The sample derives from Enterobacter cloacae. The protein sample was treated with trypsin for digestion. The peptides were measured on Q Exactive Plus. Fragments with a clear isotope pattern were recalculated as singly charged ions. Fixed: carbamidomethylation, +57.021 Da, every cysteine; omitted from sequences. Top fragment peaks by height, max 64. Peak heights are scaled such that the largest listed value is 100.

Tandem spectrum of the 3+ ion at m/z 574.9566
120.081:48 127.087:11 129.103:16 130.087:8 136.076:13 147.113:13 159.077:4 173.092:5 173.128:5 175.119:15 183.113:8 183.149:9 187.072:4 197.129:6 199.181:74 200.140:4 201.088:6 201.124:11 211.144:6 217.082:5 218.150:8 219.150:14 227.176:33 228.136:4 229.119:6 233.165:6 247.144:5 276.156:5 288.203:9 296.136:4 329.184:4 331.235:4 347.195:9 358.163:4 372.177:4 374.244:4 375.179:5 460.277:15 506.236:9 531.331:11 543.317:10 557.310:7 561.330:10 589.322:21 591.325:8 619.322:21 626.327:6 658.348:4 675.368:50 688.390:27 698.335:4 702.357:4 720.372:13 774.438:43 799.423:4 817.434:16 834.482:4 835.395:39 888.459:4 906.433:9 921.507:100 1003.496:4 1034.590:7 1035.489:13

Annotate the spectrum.
- y1 +K, 147.11
- y2 +A, 218.15
- y3 +L, 331.24
- y4 +E, 460.28
- y5 +E, 589.32
- y6 +V, 688.39
- y7 +E, 817.43
- y9 +DA, 1003.50
- b4, 506.24
- b5 +L, 619.32
- b6 +T, 720.37
- b7 +D, 835.40
- b8 +A, 906.43
- y1-18, 129.10
- y1-17, 130.09
- y2-18, 200.14
- y2-17, 201.12
- y7-18, 799.42
- b6-18, 702.36
- a5, 591.33
- int EVE, 358.16
- int EEL, 372.18
- imm(F), 120.08

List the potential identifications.
DRFSLTDAEVEELAK (0.99)

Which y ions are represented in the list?
y1, y2, y3, y4, y5, y6, y7 and y9.